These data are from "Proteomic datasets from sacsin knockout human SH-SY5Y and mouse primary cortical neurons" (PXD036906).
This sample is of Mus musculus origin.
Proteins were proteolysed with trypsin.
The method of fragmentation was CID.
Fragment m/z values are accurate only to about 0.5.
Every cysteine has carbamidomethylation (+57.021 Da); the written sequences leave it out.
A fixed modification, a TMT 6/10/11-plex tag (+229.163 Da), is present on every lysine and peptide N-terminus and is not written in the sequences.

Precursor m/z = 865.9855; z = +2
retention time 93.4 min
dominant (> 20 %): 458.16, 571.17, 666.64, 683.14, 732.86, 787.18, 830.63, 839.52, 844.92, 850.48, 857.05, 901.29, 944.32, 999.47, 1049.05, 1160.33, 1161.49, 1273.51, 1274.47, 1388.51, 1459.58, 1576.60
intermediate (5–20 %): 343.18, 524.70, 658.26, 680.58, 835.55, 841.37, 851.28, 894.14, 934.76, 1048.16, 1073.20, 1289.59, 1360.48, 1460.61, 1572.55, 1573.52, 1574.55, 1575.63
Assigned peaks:
ion	m/z
y6	683.14
y7 +F	830.63
y8 +N	944.32
y9 +E	1073.20
y10 +S	1160.33
y11 +L	1273.51
y12 +D	1388.51
b1 +L	343.18
b2 +D	458.16
b3 +L	571.17
b4 +S	658.26
b5 +E	787.18
b6 +N	901.29
b7 +F	1048.16
b8 +L	1161.49
b9 +Q	1289.59
b10 +A	1360.48
b11 +V	1459.58
p-H2O^2	857.05
y11+i	1274.47
b11+i	1460.61
Top candidate: LDLSENFLQAVPR
How sure: 0.99
Could also be: nothing close
Modifications: only the fixed ones
Molecular formula: C75[13C]4H128N19[15N]O23
Precursor error: -0.1 ppm
Matched intensity: 60%
Cleavages seen: 11 of 12
From protein: Slit homolog 1 protein (Slit1, Q80TR4)
Protein positions: 138-150
Neutral mass: 1729.956 Da